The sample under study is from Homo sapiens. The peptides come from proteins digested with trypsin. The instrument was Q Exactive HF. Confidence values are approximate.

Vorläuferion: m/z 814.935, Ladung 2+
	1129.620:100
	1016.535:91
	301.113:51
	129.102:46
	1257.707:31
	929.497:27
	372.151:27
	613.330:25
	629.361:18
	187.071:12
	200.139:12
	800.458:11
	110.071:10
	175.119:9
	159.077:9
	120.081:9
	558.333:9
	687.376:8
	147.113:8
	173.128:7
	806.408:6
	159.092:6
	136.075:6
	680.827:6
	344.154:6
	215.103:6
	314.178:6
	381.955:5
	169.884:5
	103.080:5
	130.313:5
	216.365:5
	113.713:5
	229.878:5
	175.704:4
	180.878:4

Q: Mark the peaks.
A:
| m/z | ion |
|---|---|
| 159.08 | a2 |
| 175.12 | y1 |
| 187.07 | b2 |
| 200.14 | int(AK) |
| 301.11 | b3 |
| 344.15 | a4 |
| 372.15 | b4 |
| 558.33 | y5 |
| 613.33 | b6 |
| 629.36 | y11++ |
| 687.38 | y6 |
| 800.46 | y7 |
| 929.50 | y8 |
| 1016.54 | y9 |
| 1129.62 | y10 |
| 1257.71 | y11 |

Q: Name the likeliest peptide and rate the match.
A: DANAKLSELEAALQR
Probability: 99%

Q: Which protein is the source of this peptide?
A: Keratin, type II cytoskeletal 8 (KRT8, P05787), residues 348 to 362.

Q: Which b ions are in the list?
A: b2, b3, b4 and b6.

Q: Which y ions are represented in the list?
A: y1, y5, y6, y7, y8, y9, y10 and y11.

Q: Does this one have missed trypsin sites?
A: Yes, 1: after K5.